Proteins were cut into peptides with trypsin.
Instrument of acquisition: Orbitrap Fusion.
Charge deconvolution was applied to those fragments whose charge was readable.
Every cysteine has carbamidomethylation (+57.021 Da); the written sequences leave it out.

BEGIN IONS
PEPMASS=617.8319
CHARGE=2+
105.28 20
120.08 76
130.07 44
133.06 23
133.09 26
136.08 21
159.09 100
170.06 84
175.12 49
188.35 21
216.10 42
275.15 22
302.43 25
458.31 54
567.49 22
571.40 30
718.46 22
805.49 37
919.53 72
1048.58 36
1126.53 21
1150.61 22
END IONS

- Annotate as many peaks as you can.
  159.09 is imm. W, 120.08 is imm. F, 919.53 is y(8), 458.31 is y(4), 175.12 is y(1), 805.49 is y(7), 1048.58 is y(9), 718.46 is y(6)

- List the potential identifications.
  WENSFIGLLR
P(correct): 0.99
Competing matches: none

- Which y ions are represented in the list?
  y1, y4, y6, y7, y8 and y9.

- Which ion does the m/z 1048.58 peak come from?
  The ion y(9) gives the peak at m/z 1048.58; it corresponds to the last 9 residues (ENSFIGLLR), charge 1+.

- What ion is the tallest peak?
  The ion imm. W gives the peak at m/z 159.09; it corresponds to the immonium ion of tryptophan.

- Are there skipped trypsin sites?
  No, none.